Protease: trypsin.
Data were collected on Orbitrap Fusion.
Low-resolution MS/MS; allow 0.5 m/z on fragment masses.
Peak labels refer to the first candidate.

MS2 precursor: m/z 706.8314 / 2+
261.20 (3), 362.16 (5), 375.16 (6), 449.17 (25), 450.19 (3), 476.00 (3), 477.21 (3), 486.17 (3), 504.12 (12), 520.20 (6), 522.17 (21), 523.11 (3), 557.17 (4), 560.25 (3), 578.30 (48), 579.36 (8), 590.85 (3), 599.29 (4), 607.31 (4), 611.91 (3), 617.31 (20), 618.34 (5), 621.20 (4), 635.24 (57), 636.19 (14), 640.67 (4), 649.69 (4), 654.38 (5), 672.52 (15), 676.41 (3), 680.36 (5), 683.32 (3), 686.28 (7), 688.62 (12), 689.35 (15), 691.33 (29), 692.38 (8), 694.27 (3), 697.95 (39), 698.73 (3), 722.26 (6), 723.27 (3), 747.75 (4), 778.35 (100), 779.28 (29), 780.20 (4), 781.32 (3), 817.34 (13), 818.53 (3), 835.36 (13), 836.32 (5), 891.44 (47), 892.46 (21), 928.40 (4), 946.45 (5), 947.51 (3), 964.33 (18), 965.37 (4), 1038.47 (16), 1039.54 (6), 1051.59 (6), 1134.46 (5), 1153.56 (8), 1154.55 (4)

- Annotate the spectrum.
  m/z 261.20: y3
m/z 362.16: y4
m/z 375.16: b4
m/z 449.17: y5
m/z 450.19: y5+i
m/z 504.12: b5-H2O
m/z 522.17: b5
m/z 523.11: b5+i
m/z 560.25: y6-H2O
m/z 578.30: y6
m/z 579.36: y6+i
m/z 607.31: a6
m/z 617.31: b6-H2O
m/z 618.34: b6-H2O+i
m/z 635.24: b6
m/z 636.19: b6+i
m/z 691.33: y7
m/z 692.38: y7+i
m/z 694.27: a7
m/z 697.95: precursor-H2O^2
m/z 722.26: b7
m/z 723.27: b7+i
m/z 778.35: y8
m/z 779.28: y8+i
m/z 817.34: b8-H2O
m/z 818.53: b8-H2O+i
m/z 835.36: b8
m/z 836.32: b8+i
m/z 891.44: y9
m/z 892.46: y9+i
m/z 946.45: b9-H2O
m/z 947.51: b9-H2O+i
m/z 964.33: b9
m/z 965.37: b9+i
m/z 1038.47: y10
m/z 1039.54: y10+i
m/z 1134.46: b11-H2O
m/z 1153.56: y11
m/z 1154.55: y11+i

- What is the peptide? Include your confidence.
  DGSDFLSIESTGGK (confident)

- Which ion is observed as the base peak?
  The annotation at m/z 778.35 is y8, which stands for the last 8 residues (SIESTGGK), charge 1+.

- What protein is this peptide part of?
  Methanol--corrinoid methyltransferase (B2M23_16850, A0AAC9QWL9), residues 158 to 171; number of other genes with the same peptide: 3.

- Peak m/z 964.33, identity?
  Ion b9 is the peak at m/z 964.33: the first 9 residues (DGSDFLSIE), charge 1+.

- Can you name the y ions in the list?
  y3, y4, y5, y6, y7, y8, y9, y10 and y11.